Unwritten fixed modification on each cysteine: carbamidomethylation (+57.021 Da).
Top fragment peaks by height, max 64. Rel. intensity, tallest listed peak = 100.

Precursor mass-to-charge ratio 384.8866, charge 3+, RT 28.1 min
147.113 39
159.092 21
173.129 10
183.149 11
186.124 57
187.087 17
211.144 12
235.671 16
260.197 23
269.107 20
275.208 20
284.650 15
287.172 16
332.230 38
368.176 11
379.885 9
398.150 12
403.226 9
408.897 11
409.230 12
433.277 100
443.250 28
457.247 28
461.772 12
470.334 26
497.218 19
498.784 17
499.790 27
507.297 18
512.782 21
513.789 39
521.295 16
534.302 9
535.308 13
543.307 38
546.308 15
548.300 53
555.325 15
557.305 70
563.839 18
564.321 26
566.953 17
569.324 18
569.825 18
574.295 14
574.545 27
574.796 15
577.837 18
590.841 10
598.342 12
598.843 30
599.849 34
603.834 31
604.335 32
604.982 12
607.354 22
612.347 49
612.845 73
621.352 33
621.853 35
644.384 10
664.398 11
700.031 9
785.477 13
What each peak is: 147.11 [y1], 470.33 [y4], 260.20 [y2], 497.22 [b4], 235.67 [y4^2], 785.48 [y7], 461.77 [y8^2], 368.18 [b3]
Best candidate: VMHEVSPILK
Confidence: high, 90%
Modified residues: none
Formula: C52H89N13O14S
Monoisotopic mass: 1151.6373 Da
Mass error: +0.6 ppm
Bonds covered: 6 of 9
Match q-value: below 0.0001
Protein: Protocadherin-19 (PCDH19, Q8TAB3)
Position in protein: 1121-1130
Organism: Homo sapiens
Precursor neutral mass: 1151.638 Da

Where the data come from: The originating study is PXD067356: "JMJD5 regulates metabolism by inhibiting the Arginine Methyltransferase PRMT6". The study covers Homo sapiens and Mus musculus. Experimental condition: genotype: JMJD5 catalytically dead mutant. Enzymatic digestion was performed using trypsin. Tandem mass spectra were obtained on Orbitrap Fusion Lumos by means of HCD fragmentation.